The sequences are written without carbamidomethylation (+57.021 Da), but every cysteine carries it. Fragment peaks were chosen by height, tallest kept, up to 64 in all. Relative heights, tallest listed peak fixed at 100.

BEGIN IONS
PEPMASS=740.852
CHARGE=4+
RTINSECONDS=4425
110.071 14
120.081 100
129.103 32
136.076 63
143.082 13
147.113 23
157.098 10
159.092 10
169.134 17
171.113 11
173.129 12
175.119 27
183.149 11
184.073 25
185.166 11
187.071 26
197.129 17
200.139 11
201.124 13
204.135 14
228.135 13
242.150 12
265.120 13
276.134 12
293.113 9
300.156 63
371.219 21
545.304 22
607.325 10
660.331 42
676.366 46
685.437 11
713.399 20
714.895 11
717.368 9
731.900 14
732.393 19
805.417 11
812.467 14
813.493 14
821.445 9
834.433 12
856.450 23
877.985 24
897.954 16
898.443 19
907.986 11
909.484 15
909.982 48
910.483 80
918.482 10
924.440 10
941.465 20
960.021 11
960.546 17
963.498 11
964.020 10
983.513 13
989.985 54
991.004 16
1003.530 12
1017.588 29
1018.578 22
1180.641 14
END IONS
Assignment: TVGM(ox)VAGDEETYEVFAELFDPVIQER (90%)
Modified residues: oxidation on M4; Matched intensity: 24%; Protein: Creatine kinase U-type, mitochondrial (Ckmt1, P30275); Residues: 105-130; Taxon: Mus musculus; Order taken from the database: T1-V2, G3-V14, F15-L18, P21-V22, I23-E25
Ion assignments: 120.081 is Imm-F; 136.076 is Imm-Y; 175.119 is y1; 856.450 is y7; 545.304 is y4; 371.219 is y6²⁺; 732.393 is y12²⁺; 228.135 is VAG internal; 201.124 is b2; 1003.530 is y8; 173.129 is a2

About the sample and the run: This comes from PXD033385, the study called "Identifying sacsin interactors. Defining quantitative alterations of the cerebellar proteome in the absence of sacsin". The study's record names Homo sapiens and Mus musculus. The sample: strain: C57BL/6; material: cerebellum; genotype: Sacs knockout; extract: whole tissue lysate (8 M urea); method: Orbitrap Exploris 480. The proteins were cleaved with trypsin. Acquired with HCD fragmentation.